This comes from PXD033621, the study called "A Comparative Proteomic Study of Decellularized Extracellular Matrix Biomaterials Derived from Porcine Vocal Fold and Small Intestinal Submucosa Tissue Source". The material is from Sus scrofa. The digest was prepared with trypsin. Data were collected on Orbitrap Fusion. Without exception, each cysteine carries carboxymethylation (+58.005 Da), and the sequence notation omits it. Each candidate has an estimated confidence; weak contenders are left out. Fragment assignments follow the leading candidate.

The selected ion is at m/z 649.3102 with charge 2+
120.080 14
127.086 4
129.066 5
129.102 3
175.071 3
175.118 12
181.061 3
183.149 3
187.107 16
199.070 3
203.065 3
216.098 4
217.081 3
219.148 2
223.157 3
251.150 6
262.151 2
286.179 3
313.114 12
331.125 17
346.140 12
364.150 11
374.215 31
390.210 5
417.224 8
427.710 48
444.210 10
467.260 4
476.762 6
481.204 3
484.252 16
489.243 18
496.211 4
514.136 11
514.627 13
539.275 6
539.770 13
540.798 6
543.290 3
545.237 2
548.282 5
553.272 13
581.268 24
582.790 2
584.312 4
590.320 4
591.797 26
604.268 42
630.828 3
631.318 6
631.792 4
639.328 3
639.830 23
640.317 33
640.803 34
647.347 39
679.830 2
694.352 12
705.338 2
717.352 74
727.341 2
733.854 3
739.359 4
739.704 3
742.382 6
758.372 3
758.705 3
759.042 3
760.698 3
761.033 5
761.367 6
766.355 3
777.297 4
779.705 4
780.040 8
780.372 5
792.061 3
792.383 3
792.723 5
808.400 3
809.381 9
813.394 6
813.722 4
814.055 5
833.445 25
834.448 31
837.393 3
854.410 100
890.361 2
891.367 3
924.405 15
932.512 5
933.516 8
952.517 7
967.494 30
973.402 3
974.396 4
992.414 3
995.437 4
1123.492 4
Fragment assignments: a2 (175.071), y1 (175.118), b2 (203.065), internal SQ (216.098), internal LH-CO (223.157), internal LH (251.150), b3-H2O (313.114), b3 (331.125), y3 (374.215), y7^2 (427.710), b4 (444.210), internal HLDD (481.204), y8^2 (484.252), y4 (489.243), y9-H2O^2 (539.275), y9-NH3^2 (539.770), y9^2 (548.282), a5 (553.272), b5 (581.268), y10-H2O^2 (582.790), y10^2 (591.797), y5 (604.268), parent-NH3^2 (640.803), b6 (694.352), y6 (717.352), b7 (809.381), y7-NH3 (837.393), y7 (854.410), b8 (924.405), y8 (967.494), b9 (995.437), b10 (1123.492)
Ranked matches:
  DSQLHLDDAQR [0.99]
Molecular formula: C52H84N18O21; Backbone bonds with an ion: 10 of 10; Measured neutral mass: 1296.606 Da; Order taken from the database: none